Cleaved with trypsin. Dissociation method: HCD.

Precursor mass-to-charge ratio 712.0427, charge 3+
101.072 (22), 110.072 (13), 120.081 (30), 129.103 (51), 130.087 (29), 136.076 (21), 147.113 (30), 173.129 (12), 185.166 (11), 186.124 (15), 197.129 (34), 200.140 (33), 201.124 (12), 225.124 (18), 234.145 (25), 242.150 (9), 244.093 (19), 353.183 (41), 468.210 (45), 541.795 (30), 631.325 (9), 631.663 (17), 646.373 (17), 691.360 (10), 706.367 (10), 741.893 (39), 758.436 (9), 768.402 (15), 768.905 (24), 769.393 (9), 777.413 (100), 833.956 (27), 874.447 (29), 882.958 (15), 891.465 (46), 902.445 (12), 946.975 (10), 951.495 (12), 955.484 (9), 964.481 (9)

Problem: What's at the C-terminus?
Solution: That is lysine (K).

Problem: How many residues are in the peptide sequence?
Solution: 19 residues long.

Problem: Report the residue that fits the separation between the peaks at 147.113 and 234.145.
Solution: Subtraction gives 87.032, which matches the residue mass of serine (S) (87.032).

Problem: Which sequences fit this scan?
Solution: (pyro)-QLQDIATLADQRRAAHESK (firm)

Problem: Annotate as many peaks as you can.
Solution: y14++ 777.41; y1-H2O+ 129.10; y16++ 891.47; b4+ 468.21; b3+ 353.18; y13++ 741.89; a2+ 197.13; y1+ 147.11; y9++ 541.80; y1-NH3+ 130.09; y15++ 833.96; y2+ 234.15; y14-NH3++ 768.91; imm Q 101.07; QD internal 244.09; b2+ 225.12; y16-NH3++ 882.96; y14-H2O++ 768.40; imm H 110.07; parent-NH3+++ 706.37; LQ internal 242.15

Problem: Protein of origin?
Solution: Importin-7 (IPO7, O95373), residues 991 to 1009.

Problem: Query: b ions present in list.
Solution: b2, b3 and b4.

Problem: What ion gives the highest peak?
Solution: It is y14++ at m/z 777.413: the last 14 residues (ATLADQRRAAHESK), charge 2+.